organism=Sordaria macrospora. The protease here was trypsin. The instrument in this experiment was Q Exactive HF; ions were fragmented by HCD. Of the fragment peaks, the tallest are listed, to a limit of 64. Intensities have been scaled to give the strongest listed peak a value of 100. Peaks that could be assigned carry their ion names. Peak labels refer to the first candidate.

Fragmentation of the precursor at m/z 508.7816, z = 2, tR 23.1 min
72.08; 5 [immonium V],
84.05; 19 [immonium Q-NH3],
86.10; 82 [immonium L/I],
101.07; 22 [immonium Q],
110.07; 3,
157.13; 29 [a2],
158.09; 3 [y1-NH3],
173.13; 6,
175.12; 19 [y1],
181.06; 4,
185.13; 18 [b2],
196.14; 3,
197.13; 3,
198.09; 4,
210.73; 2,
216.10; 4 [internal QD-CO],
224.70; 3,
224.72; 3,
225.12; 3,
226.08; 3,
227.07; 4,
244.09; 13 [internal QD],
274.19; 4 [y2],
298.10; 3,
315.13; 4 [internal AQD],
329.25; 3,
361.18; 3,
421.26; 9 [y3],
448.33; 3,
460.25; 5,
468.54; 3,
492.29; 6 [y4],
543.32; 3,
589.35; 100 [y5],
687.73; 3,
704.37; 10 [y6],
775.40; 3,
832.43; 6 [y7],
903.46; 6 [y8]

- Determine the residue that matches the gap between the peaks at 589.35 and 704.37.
  The gap equals 115.02 and corresponds to aspartate (D), which has a residue mass of 115.03.

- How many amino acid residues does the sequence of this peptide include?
  A total of 9 residues.

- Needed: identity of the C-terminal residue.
  Arginine, symbol R.

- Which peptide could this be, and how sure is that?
  LAQDPAFVR
Match confidence: 0.99